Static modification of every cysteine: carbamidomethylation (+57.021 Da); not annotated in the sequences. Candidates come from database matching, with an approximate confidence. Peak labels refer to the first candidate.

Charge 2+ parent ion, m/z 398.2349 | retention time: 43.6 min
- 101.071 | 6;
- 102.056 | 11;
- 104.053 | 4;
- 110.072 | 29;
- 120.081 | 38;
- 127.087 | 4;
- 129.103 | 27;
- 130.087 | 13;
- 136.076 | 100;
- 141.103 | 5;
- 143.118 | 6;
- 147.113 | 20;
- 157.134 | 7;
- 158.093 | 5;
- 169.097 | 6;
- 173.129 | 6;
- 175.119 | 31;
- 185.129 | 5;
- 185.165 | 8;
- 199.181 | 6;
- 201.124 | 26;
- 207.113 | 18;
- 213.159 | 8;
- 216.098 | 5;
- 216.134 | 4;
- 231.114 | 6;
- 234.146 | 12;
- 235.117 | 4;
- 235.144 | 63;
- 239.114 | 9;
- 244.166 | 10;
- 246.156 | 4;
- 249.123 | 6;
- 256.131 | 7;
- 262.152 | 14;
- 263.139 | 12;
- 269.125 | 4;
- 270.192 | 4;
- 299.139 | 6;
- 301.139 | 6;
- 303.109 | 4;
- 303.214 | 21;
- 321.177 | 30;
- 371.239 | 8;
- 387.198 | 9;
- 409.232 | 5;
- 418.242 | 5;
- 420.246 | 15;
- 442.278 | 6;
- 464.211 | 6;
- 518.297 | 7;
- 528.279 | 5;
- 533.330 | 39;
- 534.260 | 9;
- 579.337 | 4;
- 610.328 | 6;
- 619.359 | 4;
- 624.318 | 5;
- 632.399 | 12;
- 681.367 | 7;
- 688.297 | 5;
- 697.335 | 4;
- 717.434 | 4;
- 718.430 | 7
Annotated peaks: 147.113 -> y1 +K; 234.146 -> y2 +S; 321.177 -> y3 +S; 420.246 -> y4 +V; 533.330 -> y5 +I; 632.399 -> y6 +V; 263.139 -> b2 +YV; 129.103 -> y1-H2O; 130.087 -> y1-NH3; 216.134 -> y2-H2O; 235.144 -> a2; 185.165 -> int. VI-CO; 213.159 -> int. VI; 136.076 -> imm. Y
Leading candidate: YVIVSSK
P(correct): 99%
Calculated mass: 794.4538 Da
Mass error: +1.8 ppm
Bond coverage: 6 of 6
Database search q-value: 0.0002
Measured neutral mass: 794.455 Da

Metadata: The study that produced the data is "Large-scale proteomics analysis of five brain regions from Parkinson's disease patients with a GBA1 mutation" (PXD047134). Organism(s): Homo sapiens. The sample: material: brain tissue; clinical group: idiopathic Parkinson's disease. Proteins were cut into peptides with trypsin. The instrument in this experiment was Q Exactive HF; ions were fragmented by HCD.